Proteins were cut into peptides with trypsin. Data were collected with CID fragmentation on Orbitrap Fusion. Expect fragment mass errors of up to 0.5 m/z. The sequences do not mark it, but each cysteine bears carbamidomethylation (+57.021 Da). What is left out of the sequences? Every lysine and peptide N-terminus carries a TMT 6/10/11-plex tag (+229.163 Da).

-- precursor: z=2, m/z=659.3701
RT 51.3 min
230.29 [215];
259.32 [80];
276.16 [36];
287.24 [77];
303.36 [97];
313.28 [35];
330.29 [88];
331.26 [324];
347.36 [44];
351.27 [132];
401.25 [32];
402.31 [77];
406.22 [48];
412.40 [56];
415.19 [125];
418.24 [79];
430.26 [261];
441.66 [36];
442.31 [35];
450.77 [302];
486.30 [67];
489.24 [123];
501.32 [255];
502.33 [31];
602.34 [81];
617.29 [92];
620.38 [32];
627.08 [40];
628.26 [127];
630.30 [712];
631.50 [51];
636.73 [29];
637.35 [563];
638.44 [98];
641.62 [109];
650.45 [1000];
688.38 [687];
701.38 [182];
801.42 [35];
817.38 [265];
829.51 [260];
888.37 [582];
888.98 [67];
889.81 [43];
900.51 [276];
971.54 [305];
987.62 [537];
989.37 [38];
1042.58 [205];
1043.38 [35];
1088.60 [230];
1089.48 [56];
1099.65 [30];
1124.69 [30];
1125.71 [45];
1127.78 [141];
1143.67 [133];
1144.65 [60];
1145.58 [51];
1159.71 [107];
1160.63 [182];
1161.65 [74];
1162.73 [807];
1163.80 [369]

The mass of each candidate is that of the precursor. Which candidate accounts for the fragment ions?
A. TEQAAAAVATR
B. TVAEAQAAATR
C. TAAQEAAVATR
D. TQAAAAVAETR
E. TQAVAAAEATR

Option B: TVAEAQAAATR. Matched b and y ions: 10 for A, 19 for B, 10 for C, 6 for D and 8 for E.

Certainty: 99%
Identified fragments: 276.16 is y2; 418.24 is y4; 489.24 is y5; 617.29 is y6; 688.38 is y7; 817.38 is y8; 888.37 is y9; 987.62 is y10; 331.26 is b1; 430.26 is b2; 501.32 is b3; 630.30 is b4; 701.38 is b5; 829.51 is b6; 900.51 is b7; 971.54 is b8; 1042.58 is b9; 1143.67 is b10; 401.25 is y4-NH3; 412.40 is b2-H2O; 1125.71 is b10-H2O; 303.36 is a1; 402.31 is a2; 602.34 is a4; 650.45 is p-H2O²⁺; 502.33 is b3+i; 1144.65 is b10+i